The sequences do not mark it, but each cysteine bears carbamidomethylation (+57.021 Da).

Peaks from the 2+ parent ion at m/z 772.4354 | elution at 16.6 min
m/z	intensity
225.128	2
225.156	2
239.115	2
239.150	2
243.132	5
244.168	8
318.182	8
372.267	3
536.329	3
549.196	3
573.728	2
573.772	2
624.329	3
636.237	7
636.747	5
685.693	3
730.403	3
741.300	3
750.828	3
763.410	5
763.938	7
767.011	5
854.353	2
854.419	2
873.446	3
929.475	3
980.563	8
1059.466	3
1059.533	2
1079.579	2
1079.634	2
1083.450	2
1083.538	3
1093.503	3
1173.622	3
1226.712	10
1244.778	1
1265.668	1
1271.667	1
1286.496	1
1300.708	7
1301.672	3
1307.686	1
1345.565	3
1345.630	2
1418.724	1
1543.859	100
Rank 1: FGIFVLHDKDKPK
Estimated confidence: confident
Could also be: none in contention
Mods: none; Formula: C74H114N18O18; Calculated mass: 1542.8558 Da; Precursor error: +0.3 ppm; Bonds covered: 7 of 12; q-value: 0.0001; Neutral mass: 1542.856 Da
Annotation:
225.128	2	?
225.156	2	?
239.115	2	?
239.150	2	?
243.132	5	?
244.168	8	y2
318.182	8	b3
372.267	3	y3
536.329	3	?
549.196	3	?
573.728	2	?
573.772	2	?
624.329	3	?
636.237	7	?
636.747	5	?
685.693	3	?
730.403	3	y6
741.300	3	?
750.828	3	?
763.410	5	?
763.938	7	precursor-NH3(2+)
767.011	5	?
854.353	2	?
854.419	2	?
873.446	3	?
929.475	3	b8
980.563	8	y8
1059.466	3	?
1059.533	2	?
1079.579	2	?
1079.634	2	y9
1083.450	2	?
1083.538	3	?
1093.503	3	?
1173.622	3	?
1226.712	10	y10
1244.778	1	?
1265.668	1	?
1271.667	1	?
1286.496	1	?
1300.708	7	b11
1301.672	3	?
1307.686	1	?
1345.565	3	?
1345.630	2	?
1418.724	1	?
1543.859	100	?

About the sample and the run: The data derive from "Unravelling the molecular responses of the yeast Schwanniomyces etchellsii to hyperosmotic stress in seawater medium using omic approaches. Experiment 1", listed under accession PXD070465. Experimental condition: organism: Schwanniomyces etchellsii; strain: CECT 11406; material: yeast cells. Protease for the digest: trypsin. The peptides were measured on TripleTOF 6600+.